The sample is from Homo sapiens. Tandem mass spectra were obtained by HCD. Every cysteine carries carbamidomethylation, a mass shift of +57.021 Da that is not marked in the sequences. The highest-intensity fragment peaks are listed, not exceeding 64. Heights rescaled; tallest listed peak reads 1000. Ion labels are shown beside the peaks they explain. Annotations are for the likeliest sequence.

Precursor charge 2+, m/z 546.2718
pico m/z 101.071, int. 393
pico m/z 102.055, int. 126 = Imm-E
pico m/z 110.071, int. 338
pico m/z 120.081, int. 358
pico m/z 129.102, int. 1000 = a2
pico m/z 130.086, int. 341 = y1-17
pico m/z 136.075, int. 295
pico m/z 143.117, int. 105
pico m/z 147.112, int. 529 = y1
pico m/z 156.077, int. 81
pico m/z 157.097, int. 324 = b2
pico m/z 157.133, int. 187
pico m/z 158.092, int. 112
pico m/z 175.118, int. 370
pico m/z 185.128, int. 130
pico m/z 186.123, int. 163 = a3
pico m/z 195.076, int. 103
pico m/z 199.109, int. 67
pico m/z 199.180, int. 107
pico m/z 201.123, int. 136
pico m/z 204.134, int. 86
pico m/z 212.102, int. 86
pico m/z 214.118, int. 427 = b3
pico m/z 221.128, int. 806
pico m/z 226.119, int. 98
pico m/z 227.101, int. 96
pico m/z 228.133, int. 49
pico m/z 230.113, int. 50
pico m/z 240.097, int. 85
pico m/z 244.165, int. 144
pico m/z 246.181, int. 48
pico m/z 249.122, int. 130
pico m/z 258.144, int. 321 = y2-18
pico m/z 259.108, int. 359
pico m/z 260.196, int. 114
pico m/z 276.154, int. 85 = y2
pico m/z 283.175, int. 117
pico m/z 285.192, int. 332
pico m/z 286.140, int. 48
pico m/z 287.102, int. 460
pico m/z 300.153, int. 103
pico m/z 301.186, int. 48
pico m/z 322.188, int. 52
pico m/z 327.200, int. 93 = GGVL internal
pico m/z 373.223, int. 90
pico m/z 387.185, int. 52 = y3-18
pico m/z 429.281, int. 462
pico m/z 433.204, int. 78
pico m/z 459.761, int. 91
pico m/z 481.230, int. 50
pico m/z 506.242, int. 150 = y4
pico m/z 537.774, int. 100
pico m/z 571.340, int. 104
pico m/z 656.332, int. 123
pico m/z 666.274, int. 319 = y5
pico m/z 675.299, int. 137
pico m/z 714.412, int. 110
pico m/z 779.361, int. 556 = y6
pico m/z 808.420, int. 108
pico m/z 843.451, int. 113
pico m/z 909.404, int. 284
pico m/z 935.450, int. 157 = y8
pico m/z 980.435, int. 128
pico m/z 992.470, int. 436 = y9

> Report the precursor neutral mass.
1090.529 Da, which is the difference m/z − 1.00728 multiplied by 2.

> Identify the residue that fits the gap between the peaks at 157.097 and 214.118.
Subtraction gives 57.021, which matches the residue mass of glycine (G) (57.021).

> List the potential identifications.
{"VGGVLCTEEK": "99%"}

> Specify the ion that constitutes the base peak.
The peak at m/z 129.102 is a2: the first 2 residues (VG), charge 1+, minus CO.

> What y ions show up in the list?
y1, y2, y4, y5, y6, y8 and y9.

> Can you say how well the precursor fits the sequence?
Error -3.5 ppm vs. calculated m/z 546.2737.